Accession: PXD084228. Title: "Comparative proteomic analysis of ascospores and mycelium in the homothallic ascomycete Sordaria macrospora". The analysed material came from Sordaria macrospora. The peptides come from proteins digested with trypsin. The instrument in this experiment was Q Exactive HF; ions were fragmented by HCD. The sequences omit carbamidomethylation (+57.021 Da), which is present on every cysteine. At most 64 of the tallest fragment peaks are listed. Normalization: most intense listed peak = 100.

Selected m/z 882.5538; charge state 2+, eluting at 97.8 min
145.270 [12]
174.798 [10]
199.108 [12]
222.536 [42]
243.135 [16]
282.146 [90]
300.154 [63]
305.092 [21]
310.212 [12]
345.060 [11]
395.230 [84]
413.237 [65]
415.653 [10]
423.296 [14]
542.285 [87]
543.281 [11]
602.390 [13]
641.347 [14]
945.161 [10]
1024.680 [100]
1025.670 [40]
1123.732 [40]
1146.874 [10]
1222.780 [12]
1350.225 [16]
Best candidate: [+27.9949]-VATLEVVPVLLQLLTK
Match probability: 40%
Matched peaks:
602.390,y5
1024.680,y9
1123.732,y10
199.108,b2
300.154,b3
413.237,b4
542.285,b5
641.347,b6
282.146,b3-H2O
395.230,b4-H2O
243.135,LE internal
310.212,PVL internal
423.296,PVLL internal